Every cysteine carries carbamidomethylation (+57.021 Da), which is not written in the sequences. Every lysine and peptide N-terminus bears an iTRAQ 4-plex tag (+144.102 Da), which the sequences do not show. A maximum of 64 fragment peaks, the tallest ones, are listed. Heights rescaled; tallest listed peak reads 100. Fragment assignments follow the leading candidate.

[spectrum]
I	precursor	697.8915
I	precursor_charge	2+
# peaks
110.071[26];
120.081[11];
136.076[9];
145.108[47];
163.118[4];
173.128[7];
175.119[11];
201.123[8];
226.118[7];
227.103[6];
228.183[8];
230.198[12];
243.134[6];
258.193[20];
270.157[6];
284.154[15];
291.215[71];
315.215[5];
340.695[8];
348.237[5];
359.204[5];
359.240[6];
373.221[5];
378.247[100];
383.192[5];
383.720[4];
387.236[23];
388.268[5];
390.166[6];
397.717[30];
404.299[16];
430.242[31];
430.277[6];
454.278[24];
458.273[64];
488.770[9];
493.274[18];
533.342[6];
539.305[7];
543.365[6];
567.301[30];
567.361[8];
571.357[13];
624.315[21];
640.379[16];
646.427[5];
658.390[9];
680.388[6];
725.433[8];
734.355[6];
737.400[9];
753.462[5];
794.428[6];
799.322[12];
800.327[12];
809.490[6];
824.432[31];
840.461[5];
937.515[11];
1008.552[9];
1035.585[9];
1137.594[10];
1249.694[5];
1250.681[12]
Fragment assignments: y1 +K 291.215; y2 +S 378.247; y3 +D 493.274; y4 +M 624.315; y5 +I 737.400; y6 +S 824.432; y7 +I 937.515; y8 +A 1008.552; y9 +E 1137.594; b1 +L 258.193; b2 +E 387.236; b3 +A 458.273; b4 +I 571.357; b5 +S 658.390; b5-H2O 640.379; b6-H2O 753.462; a1 230.198; a2 359.240; a3 430.277; a4 543.365; internal IS-CO 173.128; internal IS 201.123; intact tag 145.108
Top hit: LEAISIMDSK
Est. probability: 99%
Also possible: nothing close
Calculated monoisotopic mass: 1393.7730 Da
Intensity explained: 56%
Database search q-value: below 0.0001
Species: Mus musculus
Precursor neutral mass: 1393.768 Da
Stretches of unproven order: none

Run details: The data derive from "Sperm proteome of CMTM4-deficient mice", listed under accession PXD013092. This sample is of Mus musculus origin. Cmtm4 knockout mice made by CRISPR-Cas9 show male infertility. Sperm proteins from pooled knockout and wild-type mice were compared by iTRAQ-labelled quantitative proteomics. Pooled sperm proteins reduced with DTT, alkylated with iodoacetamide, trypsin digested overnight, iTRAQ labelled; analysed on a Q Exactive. Digestion enzyme: trypsin. Data acquired on Q Exactive.